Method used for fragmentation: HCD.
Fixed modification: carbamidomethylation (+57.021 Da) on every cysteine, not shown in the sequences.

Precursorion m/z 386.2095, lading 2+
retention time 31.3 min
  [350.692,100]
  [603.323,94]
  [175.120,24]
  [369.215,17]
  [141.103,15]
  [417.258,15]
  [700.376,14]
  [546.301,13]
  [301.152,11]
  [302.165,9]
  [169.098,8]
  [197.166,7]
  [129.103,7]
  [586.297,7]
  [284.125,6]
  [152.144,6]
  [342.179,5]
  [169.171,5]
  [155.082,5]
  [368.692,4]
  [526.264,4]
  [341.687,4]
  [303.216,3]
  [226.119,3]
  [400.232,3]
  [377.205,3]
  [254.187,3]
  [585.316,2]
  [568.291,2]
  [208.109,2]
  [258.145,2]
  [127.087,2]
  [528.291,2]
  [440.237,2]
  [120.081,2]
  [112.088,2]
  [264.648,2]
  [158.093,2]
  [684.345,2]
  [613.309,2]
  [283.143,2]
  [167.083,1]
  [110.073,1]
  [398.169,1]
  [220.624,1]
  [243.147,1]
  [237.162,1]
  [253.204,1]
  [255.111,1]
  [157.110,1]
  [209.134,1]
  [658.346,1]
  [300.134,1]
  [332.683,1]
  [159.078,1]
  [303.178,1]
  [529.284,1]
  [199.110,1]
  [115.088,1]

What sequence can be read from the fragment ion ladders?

Precursor m/z 386.2095, charge 2+, neutral mass 770.404 Da.

We read the y series from the C-terminus, starting from water plus a proton (19.018):
y1 175.120: +156.102 = R
y2 303.216: +128.096 = K
y3 417.258: +114.042 = N
y4 546.301: +129.043 = E
y5 603.323: +57.022 = G
y6 700.376: +97.053 = P
Delta mass, final y ion to intact peptide (MH+): 71.04 = A

With a proton (1.007) as the starting point, the b ladder from the N-terminus reads:
b2 169.098: +168.091 = a gap, perhaps A + P
b3 226.119: +57.021 = G

The match is the peptide APGENKR. Its calculated mass is 770.404 Da.

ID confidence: 0.99
Peak labels: 112.088 -> imm R-NH3; 127.087 -> PG-CO internal; 141.103 -> a2+; 155.082 -> PG internal; 157.110 -> y1-H2O+; 158.093 -> y1-NH3+; 169.098 -> b2+; 175.120 -> y1+; 208.109 -> b3-H2O+; 226.119 -> b3+; 243.147 -> NK internal; 264.648 -> y4-H2O++; 284.125 -> PGE internal; 302.165 -> y5++; 303.216 -> y2+; 341.687 -> y6-H2O++; 342.179 -> y6-NH3++; 350.692 -> y6++; 377.205 -> p-H2O++; 398.169 -> PGEN internal; 400.232 -> y3-NH3+; 417.258 -> y3+; 526.264 -> PGENK internal; 528.291 -> y4-H2O+; 546.301 -> y4+; 585.316 -> y5-H2O+; 586.297 -> y5-NH3+; 603.323 -> y5+; 700.376 -> y6+